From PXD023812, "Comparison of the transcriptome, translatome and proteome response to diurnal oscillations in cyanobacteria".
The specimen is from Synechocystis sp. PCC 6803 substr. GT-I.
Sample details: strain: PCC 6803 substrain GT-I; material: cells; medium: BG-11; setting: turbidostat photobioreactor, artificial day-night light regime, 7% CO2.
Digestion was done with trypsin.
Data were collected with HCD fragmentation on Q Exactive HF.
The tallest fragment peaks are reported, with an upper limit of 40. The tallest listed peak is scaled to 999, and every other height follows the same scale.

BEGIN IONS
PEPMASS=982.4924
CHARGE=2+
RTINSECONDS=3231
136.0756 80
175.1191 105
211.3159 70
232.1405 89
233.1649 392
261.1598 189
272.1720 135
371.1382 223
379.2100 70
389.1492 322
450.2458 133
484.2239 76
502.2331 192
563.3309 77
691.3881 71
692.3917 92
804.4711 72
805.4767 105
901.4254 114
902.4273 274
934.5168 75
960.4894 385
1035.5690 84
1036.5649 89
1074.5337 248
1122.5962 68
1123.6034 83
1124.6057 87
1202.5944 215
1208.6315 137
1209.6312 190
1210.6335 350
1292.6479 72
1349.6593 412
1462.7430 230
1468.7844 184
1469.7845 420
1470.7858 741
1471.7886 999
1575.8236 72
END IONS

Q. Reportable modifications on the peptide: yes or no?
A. No, none.

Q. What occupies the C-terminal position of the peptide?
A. R, that is, arginine.

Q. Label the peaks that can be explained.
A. 136.0756: immonium Y; 175.1191: y1; 272.1720: y2; 371.1382: b3-18; 389.1492: b3; 484.2239: b4-18; 502.2331: b4; 960.4894: y8; 1074.5337: y9; 1202.5944: y10; 1349.6593: y11; 1462.7430: y12; 1575.8236: y13

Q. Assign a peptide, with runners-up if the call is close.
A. EMQIIFQNPYNSLNPR
Match probability: 99%
Other contenders: none